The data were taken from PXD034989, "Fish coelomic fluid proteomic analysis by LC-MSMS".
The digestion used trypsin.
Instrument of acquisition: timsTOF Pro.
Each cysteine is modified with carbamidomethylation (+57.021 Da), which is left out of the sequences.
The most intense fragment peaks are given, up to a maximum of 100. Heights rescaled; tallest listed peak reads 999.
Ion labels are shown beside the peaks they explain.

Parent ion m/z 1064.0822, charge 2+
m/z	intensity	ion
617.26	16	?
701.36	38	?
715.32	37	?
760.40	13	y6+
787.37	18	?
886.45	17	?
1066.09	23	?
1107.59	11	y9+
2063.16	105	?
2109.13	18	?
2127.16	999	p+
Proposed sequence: STVVAALGALHALYM(+15.99)PLEVR
Confidence: tentative
Measured neutral mass: 2126.150 Da